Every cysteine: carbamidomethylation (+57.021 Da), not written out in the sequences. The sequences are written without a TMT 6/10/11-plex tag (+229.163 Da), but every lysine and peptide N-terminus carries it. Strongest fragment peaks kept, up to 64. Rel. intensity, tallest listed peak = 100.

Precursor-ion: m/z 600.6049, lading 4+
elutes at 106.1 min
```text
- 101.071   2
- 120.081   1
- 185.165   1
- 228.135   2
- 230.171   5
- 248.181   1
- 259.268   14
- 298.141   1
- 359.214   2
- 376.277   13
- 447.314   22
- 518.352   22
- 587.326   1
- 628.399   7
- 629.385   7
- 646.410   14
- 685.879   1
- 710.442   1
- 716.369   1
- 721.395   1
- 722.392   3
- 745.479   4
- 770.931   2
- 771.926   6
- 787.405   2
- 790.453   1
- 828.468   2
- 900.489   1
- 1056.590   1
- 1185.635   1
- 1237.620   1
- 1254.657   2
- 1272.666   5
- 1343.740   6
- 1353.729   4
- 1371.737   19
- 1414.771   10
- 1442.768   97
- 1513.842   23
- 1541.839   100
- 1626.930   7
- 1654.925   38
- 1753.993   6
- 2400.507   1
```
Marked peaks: imm Q = 101.071 | internal VQ = 228.135 | cleaved tag = 230.171 | b1 = 359.214 | y1 = 376.277 | y2 = 447.314 | y3 = 518.352 | b3 = 587.326 | y4-H2O = 628.399 | y4-NH3 = 629.385 | y4 = 646.410 | b4 = 716.369 | y5 = 745.479 | b5 = 787.405 | b6 = 900.489 | b7 = 1056.590 | b8 = 1185.635 | b9-H2O = 1254.657 | b9 = 1272.666 | a10 = 1343.740 | b10-H2O = 1353.729 | b10 = 1371.737 | a11 = 1414.771 | b11 = 1442.768 | a12 = 1513.842 | b12 = 1541.839 | a13 = 1626.930 | b13 = 1654.925 | b14 = 1753.993
Candidate: EVEEALRESVAVIVQAAK (prob. 99%)
Elemental formula: C100[13C]8H185N25[15N]2O33
Mass error: +2.8 ppm
Share of listed intensity explained: 92%
Protein's organism: Bacillus subtilis
Precursor neutral mass: 2398.390 Da
Residues the ladder does not order: V2-E3

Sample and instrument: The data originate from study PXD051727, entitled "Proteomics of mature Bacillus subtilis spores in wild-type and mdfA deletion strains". The biological source of the sample is Bacillus subtilis PY79. The sample: strain: PY79; material: mature spores; extract: high pH reversed-phase peptide fraction; fraction: 5. Protease used: trypsin. Data acquired on Orbitrap Fusion.